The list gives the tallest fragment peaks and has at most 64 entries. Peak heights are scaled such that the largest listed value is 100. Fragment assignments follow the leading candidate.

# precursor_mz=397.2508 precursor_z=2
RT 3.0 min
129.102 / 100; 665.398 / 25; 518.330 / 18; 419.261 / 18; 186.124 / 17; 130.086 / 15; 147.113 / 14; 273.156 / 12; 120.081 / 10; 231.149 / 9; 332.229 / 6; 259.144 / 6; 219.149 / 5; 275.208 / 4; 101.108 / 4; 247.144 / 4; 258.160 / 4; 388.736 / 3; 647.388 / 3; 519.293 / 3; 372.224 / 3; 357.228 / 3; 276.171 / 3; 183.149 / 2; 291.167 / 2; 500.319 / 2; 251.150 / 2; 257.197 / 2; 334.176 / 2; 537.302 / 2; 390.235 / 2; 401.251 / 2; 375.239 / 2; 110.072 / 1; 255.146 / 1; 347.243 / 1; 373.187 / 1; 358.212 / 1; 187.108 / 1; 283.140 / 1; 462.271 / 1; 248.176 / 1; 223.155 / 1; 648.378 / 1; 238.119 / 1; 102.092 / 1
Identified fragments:
m/z 147.113: y1
m/z 275.208: y2
m/z 332.229: y3
m/z 419.261: y4
m/z 518.330: y5
m/z 665.398: y6
m/z 276.171: b2
m/z 375.239: b3
m/z 462.271: b4
m/z 519.293: b5
m/z 647.388: b6
m/z 129.102: y1-H2O
m/z 130.086: y1-NH3
m/z 257.197: y2-H2O
m/z 401.251: y4-H2O
m/z 500.319: y5-H2O
m/z 648.378: y6-NH3
m/z 258.160: b2-H2O
m/z 259.144: b2-NH3
m/z 357.228: b3-H2O
m/z 358.212: b3-NH3
m/z 101.108: a1
m/z 248.176: a2
m/z 347.243: a3
m/z 388.736: parent-NH3++
m/z 186.124: internal-GK
m/z 187.108: internal-VS
m/z 219.149: internal-FV-CO
m/z 247.144: internal-FV
m/z 255.146: internal-SGK-H2O
m/z 273.156: internal-SGK
m/z 334.176: internal-FVS
m/z 372.224: internal-VSGK
m/z 120.081: F immonium
Candidates, best first:
* KFVSGKK: 0.99
Mods: none
Chemical formula: C37H64N10O9
Monoisotopic mass: 792.4858 Da
Precursor error: +1.6 ppm
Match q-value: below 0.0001
Order not fixed by the main ion series: none

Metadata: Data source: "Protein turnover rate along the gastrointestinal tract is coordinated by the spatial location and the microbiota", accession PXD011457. The origin of the sample is Mus musculus. Conditions of this sample: fraction: SAX fraction pH 11. Protein cleavage by trypsin. Precursors were fragmented using HCD.